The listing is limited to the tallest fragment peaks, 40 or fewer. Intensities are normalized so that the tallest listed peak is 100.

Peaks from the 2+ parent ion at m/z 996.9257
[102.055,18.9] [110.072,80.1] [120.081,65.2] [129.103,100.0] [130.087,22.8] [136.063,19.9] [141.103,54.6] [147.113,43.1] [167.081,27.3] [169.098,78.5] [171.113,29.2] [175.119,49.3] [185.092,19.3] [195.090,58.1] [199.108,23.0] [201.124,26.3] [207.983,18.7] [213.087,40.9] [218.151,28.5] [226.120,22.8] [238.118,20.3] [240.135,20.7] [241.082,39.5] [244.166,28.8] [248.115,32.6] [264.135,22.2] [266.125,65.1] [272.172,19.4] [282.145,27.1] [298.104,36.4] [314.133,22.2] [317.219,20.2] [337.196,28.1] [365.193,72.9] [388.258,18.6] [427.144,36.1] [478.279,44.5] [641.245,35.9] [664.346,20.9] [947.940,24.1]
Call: HGAVLGEGDS(+79.97)DDEDKAVAK (good)
Modifications: phosphorylation on S10
Chemical formula: C78H126N23O36P
Calculated monoisotopic mass: 1991.8473 Da
Intensity explained: 46%
Measured neutral mass: 1991.837 Da
Order not shown by the fragments: H1-G2, G6-E7, G8-K15
Annotation: 147.11 [y1]; 218.15 [y2]; 317.22 [y3]; 388.26 [y4]; 195.09 [b2]; 266.13 [b3]; 365.19 [b4]; 478.28 [b5]; 664.35 [b7]; 129.10 [y1-H2O]; 130.09 [y1-NH3]; 201.12 [y2-NH3]; 248.12 [b3-H2O]; 947.94 [precursor-H3PO4^2+]; 102.06 [E immonium]; 110.07 [H immonium]

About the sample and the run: Biological source: Neurospora crassa. Proteins were cut into peptides with trypsin. Source instrument: Q Exactive.